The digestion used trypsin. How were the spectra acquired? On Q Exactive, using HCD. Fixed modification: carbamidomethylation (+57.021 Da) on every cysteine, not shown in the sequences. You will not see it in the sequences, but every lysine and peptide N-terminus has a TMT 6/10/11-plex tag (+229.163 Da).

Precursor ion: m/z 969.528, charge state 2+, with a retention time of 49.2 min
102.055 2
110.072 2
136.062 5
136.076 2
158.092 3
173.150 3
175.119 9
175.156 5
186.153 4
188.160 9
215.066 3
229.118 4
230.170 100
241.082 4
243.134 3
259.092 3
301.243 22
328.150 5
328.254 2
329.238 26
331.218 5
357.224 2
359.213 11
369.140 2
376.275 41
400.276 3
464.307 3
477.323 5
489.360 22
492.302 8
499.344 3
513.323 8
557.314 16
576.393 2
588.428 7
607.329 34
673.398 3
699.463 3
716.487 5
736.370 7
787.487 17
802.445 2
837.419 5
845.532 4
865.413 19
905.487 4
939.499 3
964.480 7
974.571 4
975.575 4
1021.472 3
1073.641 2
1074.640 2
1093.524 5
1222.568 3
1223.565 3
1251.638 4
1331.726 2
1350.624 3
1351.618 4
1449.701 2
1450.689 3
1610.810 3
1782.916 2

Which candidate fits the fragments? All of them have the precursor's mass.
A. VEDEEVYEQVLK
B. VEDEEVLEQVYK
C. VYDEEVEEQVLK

It is C, VYDEEVEEQVLK. Compare the matched b and y ions: 10 for A, 2 for B and 18 for C.

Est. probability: 99%
Peak labels:
  376.275 y_1
  489.360 y_2
  588.428 y_3
  716.487 y_4
  845.532 y_5
  974.571 y_6
  1073.641 y_7
  1331.726 y_9
  329.238 b_1
  492.302 b_2
  607.329 b_3
  736.370 b_4
  865.413 b_5
  964.480 b_6
  1093.524 b_7
  1222.568 b_8
  1350.624 b_9
  1449.701 b_10
  699.463 y_4-NH3
  301.243 a_1
  464.307 a_2
  837.419 a_5
  229.118 EV internal
  241.082 EE-H2O internal
  259.092 EE internal
  102.055 E immonium
  136.076 Y immonium
  230.170 tag ion
  975.575 y_6 isotope
  1074.640 y_7 isotope
  1223.565 b_8 isotope
  1351.618 b_9 isotope